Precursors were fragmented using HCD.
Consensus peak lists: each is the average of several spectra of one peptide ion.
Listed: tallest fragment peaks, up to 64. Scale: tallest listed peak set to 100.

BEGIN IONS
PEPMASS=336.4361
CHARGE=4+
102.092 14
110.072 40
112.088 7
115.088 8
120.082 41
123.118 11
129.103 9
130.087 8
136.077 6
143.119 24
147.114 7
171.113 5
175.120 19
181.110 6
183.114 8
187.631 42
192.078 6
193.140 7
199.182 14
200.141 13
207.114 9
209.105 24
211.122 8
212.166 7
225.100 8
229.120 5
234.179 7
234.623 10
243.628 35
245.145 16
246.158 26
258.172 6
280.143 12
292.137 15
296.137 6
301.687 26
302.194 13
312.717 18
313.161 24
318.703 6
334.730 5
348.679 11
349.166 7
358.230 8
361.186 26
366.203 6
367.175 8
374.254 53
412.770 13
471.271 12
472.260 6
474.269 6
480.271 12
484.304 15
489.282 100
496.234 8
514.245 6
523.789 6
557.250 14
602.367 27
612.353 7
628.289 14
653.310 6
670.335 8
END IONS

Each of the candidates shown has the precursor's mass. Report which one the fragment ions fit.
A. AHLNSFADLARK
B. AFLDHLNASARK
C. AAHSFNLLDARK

C - AAHSFNLLDARK. Matches among the b and y ions: 7 for A, 3 for B and 12 for C.

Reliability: almost certain
Explained peaks: 110.072 -> imm(H), 112.088 -> imm(R-NH3), 115.088 -> a2, 120.082 -> imm(F), 129.103 -> y1-H2O, 130.087 -> y1-NH3, 147.114 -> y1, 181.110 -> int(AH-CO), 187.631 -> y3++, 209.105 -> int(AH), 225.100 -> int(HS), 229.120 -> int(LD), 245.145 -> y4++, 280.143 -> b3, 296.137 -> int(AHS), 301.687 -> y5++, 302.194 -> y5++ isotope, 349.166 -> b4-H2O, 358.230 -> y6++, 367.175 -> b4, 374.254 -> y3, 471.271 -> y4-H2O, 480.271 -> y8-NH3++, 489.282 -> y4, 496.234 -> b5-H2O, 514.245 -> b5, 523.789 -> y9-NH3++, 602.367 -> y5, 628.289 -> b6